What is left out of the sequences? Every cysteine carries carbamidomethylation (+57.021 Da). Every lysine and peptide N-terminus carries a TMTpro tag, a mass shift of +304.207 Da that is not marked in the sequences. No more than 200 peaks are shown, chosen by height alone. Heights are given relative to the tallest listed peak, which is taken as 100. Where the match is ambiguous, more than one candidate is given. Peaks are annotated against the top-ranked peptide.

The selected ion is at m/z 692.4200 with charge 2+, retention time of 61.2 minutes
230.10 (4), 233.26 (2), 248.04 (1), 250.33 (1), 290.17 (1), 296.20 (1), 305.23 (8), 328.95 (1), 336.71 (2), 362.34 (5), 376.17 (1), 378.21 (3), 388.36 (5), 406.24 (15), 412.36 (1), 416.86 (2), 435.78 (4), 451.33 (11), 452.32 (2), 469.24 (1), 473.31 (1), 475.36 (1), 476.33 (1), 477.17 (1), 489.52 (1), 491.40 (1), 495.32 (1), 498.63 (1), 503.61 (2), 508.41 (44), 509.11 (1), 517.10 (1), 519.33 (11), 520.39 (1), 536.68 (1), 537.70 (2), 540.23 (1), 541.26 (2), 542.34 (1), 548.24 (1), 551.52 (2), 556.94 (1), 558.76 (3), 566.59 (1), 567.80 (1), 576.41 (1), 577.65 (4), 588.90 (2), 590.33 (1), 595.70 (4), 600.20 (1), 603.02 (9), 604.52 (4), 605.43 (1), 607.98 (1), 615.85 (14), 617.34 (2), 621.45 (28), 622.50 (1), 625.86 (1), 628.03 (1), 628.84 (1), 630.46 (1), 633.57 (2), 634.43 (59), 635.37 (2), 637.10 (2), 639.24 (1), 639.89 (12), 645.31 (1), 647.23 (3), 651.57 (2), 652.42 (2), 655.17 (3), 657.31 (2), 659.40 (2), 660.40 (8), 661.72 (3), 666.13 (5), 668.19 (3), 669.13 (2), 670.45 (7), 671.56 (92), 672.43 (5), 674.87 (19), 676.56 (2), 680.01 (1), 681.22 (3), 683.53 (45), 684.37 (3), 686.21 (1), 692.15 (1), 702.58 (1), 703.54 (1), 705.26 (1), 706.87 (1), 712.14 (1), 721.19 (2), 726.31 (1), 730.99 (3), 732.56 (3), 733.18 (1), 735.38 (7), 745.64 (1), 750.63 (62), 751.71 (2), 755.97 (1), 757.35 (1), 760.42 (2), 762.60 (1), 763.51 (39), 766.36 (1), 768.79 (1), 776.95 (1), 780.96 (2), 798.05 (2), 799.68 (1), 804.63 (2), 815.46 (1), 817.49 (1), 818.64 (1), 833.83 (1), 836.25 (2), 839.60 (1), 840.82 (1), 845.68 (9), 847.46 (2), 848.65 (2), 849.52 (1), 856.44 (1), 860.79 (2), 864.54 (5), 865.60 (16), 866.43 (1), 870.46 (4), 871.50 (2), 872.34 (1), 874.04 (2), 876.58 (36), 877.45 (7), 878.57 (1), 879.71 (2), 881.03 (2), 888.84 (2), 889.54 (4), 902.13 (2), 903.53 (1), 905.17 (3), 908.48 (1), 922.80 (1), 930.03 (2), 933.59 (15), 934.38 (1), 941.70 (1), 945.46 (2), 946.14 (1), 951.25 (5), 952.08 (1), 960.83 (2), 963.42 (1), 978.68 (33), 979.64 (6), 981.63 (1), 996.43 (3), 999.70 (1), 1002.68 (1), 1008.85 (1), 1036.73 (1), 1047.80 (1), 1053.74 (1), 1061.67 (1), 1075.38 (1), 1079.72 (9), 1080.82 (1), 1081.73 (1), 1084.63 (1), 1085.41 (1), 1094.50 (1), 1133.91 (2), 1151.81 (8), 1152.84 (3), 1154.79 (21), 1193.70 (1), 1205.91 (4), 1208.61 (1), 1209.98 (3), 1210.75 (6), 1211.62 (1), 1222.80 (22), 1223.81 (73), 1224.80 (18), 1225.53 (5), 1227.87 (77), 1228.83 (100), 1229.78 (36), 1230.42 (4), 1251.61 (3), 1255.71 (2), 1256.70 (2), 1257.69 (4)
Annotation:
y_1	451.33
y_2	508.41
y_3	621.45
y_4	750.63
y_5	865.60
y_6	978.68
b_1	406.24
b_2	519.33
b_3	634.43
b_4	763.51
b_5	876.58
b_6	933.59
y_3-NH3	604.52
y_4-H2O	732.56
y_5-H2O	847.46
parent-H2O²⁺	683.53
y_1+i	452.32
b_2+i	520.39
y_3-NH3+i	605.43
y_3+i	622.50
b_3+i	635.37
y_4+i	751.71
y_5+i	866.43
b_5+i	877.45
y_6+i	979.64
Suggested sequence: TLDEIGK
How sure: 99%
Close rivals: none close
PTMs: only the fixed ones
Molecular formula: C49[13C]14H108N10[15N]4O19
Error: -0.9 ppm
Share of listed intensity explained: 35%
Backbone bonds with an ion: 6 of 6
Protein match: RNA polymerase sigma factor SigA (sigA, A0A5P2DXI3)
Taxon: Streptomyces venezuelae

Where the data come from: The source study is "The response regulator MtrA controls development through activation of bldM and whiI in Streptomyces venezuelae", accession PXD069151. Sampled organism(s): Streptomyces venezuelae. The study asks how the response regulator MtrA controls development in Streptomyces venezuelae, whose deletion mutant is bald on R2YE but sporulates on MYM agar. Wild-type and mtrA deletion strains were grown on MYM or R2YE (without glucose) agar and compared by TMT-multiplexed proteomics. Mycelium from 5-day agar colonies lysed (SDS, French press, boiling), methanol/chloroform precipitated, trypsin digested, TMT16plex (12 channels) labelled, pooled, high-pH reversed-phase fractionated, analysed on Orbitrap Eclipse with RTS. Sample conditions: strain: NRRL B-65442; material: mycelium from agar colonies; time: 5 days; mixed channels: wild type and mtrA deletion, each on MYM agar and R2YE agar; genome: NZ_CP018074.1. Proteolysis was carried out with trypsin. Mass spectrometer: Orbitrap Eclipse. Fragmentation method: CID. Expect fragment mass errors of up to 0.5 m/z.